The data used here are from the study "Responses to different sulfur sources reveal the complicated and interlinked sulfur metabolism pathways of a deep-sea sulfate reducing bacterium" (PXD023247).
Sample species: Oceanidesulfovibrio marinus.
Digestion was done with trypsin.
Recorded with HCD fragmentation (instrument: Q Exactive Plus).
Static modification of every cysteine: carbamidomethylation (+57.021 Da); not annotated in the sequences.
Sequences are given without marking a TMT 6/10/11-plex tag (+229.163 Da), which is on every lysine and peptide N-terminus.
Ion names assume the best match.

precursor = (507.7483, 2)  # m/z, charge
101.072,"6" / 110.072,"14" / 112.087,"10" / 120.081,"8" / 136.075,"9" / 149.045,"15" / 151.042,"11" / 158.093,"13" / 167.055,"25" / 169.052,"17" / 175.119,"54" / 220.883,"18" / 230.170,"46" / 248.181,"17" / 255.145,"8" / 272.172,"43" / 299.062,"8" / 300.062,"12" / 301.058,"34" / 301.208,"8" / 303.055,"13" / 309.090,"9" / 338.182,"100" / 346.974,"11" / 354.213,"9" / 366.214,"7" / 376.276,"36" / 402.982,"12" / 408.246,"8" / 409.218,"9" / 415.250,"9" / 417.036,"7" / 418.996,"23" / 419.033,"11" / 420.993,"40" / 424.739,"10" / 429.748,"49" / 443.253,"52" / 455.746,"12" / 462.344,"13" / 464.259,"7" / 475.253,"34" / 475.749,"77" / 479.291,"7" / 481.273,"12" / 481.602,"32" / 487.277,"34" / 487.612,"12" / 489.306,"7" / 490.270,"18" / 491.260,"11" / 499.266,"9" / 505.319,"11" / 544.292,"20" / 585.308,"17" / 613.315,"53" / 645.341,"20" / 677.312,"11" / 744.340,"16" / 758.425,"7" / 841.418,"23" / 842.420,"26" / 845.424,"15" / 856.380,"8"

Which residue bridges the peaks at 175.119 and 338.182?
gap=163.063; residue=tyrosine (Y); residue mass=163.063

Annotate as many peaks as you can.
175.12  y1
338.18  y2
301.21  b1
677.31  b5
158.09  y1-NH3
613.32  b5-CH4SO
475.75  precursor-CH4SO(2+)
112.09  imm(R-NH3)
136.08  imm(Y)
230.17  tag ion

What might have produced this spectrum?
{"AGM[+15.9949]GDYR": 0.90}

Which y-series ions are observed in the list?
y1 and y2.

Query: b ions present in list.
b1 and b5.

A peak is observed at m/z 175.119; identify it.
m/z 175.119: y1, the last residue (R), charge 1+.